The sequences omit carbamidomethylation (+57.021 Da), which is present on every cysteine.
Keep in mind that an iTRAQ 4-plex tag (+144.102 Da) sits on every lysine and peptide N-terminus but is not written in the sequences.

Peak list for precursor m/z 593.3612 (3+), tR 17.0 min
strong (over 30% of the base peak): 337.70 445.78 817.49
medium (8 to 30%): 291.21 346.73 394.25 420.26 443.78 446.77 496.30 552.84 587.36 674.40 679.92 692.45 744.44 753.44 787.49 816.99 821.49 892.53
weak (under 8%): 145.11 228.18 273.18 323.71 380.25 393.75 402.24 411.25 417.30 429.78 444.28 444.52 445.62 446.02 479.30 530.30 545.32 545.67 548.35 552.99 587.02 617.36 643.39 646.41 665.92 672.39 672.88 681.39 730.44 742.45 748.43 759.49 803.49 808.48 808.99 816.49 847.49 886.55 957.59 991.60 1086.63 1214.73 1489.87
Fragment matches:
291.21: y1
420.26: y2
692.45: y3
346.73: y3++
821.49: y4
411.25: y4++
892.53: y5
446.77: y5++
991.60: y6
496.30: y6++
552.84: y7++
617.36: y8++
681.39: y9++
417.30: b1
273.18: b2++
674.40: b3
337.70: b3++
787.49: b4
394.25: b4++
886.55: b5
443.78: b5++
957.59: b6
479.30: b6++
1086.63: b7
679.92: b8++
744.44: b9++
402.24: y2-H2O
803.49: y4-H2O
672.39: y9-H2O++
672.88: y9-NH3++
646.41: a3
759.49: a4
587.36: parent-H2O+++
145.11: whole tag
First choice: KQEIVAEKEK (prob. 90%)
PTMs: only the fixed ones; Chemical formula: C68[13C]12H140N18[15N]4O22; Monoisotopic mass: 1777.0797 Da; Precursor mass error: -10.0 ppm; Matched intensity: 53%; Bond coverage: 9 of 9; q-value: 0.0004; Protein: Coronin-1C (CORO1C, Q9ULV4); Protein positions: 205-214; Taxon: Homo sapiens

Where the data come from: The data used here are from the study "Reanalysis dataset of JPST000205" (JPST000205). This sample is of Homo sapiens origin. Conditions of this sample: strain: HCT116; material: cells; health: colorectal cancer; itraq mix: metastatic clone (116, 117) vs non-metastatic parent clone (114, 115). Proteolysis was carried out with trypsin. These spectra were measured on LTQ Orbitrap Velos.